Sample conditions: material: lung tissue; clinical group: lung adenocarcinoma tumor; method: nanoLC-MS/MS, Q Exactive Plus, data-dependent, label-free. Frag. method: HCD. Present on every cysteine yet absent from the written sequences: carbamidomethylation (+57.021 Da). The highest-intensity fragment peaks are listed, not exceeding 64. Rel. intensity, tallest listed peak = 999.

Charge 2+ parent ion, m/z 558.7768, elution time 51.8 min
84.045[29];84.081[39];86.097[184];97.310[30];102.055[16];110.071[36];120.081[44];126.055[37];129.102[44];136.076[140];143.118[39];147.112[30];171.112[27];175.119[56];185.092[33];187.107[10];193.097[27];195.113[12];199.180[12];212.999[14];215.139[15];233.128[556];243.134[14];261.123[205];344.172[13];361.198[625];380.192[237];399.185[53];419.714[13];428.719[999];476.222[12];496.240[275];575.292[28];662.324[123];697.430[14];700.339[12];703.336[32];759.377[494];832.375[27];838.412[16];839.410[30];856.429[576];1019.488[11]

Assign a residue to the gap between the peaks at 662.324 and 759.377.
Difference 97.053, in line with proline (P) (residue mass 97.053).

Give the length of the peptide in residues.
Number of residues: 9.

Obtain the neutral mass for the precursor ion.
With 1.00728 as the proton mass, (m/z − 1.00728) × 2 = 1115.539 Da.

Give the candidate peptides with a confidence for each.
1) PYPPSVDWR	99%

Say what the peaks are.
y1: 175.119
y2: 361.198
y3: 476.222
y4: 575.292
y5: 662.324
y6: 759.377
y6^2+: 380.192
y7: 856.429
y7^2+: 428.719
y8: 1019.488
b2: 261.123
y2-17: 344.172
y7-18: 838.412
y7-17: 839.410
y7-18^2+: 419.714
a2: 233.128
PS internal: 185.092
SV internal: 187.107
PP internal: 195.113
PSVD internal: 399.185
PPSVD internal: 496.240
Imm-Y: 136.076

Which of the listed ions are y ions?
y1, y2, y3, y4, y5, y6, y7 and y8.